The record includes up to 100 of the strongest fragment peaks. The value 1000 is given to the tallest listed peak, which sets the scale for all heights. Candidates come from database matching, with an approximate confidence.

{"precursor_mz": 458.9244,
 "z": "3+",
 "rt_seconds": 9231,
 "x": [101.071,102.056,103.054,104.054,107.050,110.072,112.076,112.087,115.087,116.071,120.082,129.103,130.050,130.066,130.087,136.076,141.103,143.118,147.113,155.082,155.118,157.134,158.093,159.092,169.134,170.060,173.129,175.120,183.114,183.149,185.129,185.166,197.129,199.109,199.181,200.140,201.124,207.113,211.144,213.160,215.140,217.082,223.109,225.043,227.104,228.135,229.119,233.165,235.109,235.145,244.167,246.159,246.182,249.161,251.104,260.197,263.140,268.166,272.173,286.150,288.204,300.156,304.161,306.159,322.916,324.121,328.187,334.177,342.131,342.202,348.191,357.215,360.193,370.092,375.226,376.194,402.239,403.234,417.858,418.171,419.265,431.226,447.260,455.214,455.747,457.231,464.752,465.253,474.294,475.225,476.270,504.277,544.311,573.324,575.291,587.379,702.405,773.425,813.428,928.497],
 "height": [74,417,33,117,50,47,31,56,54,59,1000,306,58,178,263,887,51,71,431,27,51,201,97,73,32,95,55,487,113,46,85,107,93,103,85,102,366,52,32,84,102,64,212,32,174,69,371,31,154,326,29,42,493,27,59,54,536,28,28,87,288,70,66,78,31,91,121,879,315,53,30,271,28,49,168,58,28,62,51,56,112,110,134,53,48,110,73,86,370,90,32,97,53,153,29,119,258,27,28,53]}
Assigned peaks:
147.113 → y1 +K
246.182 → y2 +V
375.226 → y3 +E
474.294 → y4 +V
587.379 → y5 +L
702.405 → y6 +D
928.497 → y8 +PE
464.752 → y8^2
263.140 → b2 +VY
334.177 → b3 +A
447.260 → b4 +L
544.311 → b5 +P
129.103 → y1-18
130.087 → y1-17
357.215 → y3-18
455.747 → y8-18^2
235.145 → a2
419.265 → a4
324.121 → internal-PED-18
328.187 → internal-DLV
342.131 → internal-PED
342.202 → internal-LVE
348.191 → internal-YAL
455.214 → internal-LPED
457.231 → internal-EDLV
102.056 → Imm-E
136.076 → Imm-Y
465.253 → y8^2 M+1
Possible identities:
- VYALPEDLVEVK	0.99
Modifications: none | Molecular formula: C64H103N13O20 | Error: +5.2 ppm | Intensity explained: 49% | Precursor neutral mass: 1373.751 Da | Stretches of unproven order: V1-Y2

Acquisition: This one is from Homo sapiens. The protease used was trypsin. Precursors were fragmented using HCD.